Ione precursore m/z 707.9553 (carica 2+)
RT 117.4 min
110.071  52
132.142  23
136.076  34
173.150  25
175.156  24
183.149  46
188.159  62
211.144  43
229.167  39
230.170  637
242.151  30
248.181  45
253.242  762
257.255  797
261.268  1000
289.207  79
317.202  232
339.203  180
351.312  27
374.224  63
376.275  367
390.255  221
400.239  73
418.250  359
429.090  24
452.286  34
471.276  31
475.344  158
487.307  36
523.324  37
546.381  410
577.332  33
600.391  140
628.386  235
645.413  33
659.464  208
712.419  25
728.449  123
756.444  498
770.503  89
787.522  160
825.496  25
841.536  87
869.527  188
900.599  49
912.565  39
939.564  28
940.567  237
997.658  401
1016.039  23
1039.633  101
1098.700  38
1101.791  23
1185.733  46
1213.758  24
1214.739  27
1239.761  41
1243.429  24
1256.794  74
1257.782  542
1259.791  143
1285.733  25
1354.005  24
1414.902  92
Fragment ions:
  376.275 y1 +K[TMT6plex]
  475.344 y2 +V
  546.381 y3 +A
  659.464 y4 +I
  787.522 y5 +Q
  900.599 y6 +L
  997.658 y7 +P
  1098.700 y8 +T
  317.202 b1 +[TMT6plex]-S
  418.250 b2 +T
  628.386 b4 +PL
  756.444 b5 +Q
  869.527 b6 +I
  940.567 b7 +A
  1039.633 b8 +V
  770.503 y5-NH3
  400.239 b2-H2O
  289.207 a1
  390.255 a2
  487.307 a3
  600.391 a4
  728.449 a5
  841.536 a6
  912.565 a7
  1414.902 precursor
  183.149 internal PL-CO
  211.144 internal PL
  242.151 internal LQ
  339.203 internal PLQ
  452.286 internal PLQI
  523.324 internal PLQIA
  230.170 intact tag
Proposed peptide: [TMT6plex]-STPLQIAVK[TMT6plex]
Certainty: 99%
Lower-ranked matches: none
Mods: a TMT 6/10/11-plex tag on the N-terminus and a TMT 6/10/11-plex tag on K9 | Chemical formula: C59[13C]8H117N13[15N]2O17 | Theoretical neutral mass: 1413.8961 Da | Precursor error: -0.0 ppm | Explained intensity: 57% | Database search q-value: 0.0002 | Organism: Mytilus galloprovincialis | Measured neutral mass: 1413.896 Da | Order taken from the database: none

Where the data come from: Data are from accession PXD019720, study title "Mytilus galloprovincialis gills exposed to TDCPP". Organism of origin: Mytilus galloprovincialis. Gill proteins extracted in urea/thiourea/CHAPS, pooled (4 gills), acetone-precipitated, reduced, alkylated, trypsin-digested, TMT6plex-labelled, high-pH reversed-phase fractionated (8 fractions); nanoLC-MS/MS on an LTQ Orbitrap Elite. Sample details: run type: fraction series; material: gills; mixed conditions: control, solvent control (acetone) and TDCPP 10 µg/L at 7 and 28 days; extract: high pH reversed-phase peptide fraction; fraction: fraction 7. Protease used: trypsin. The spectra were recorded on LTQ Orbitrap Elite.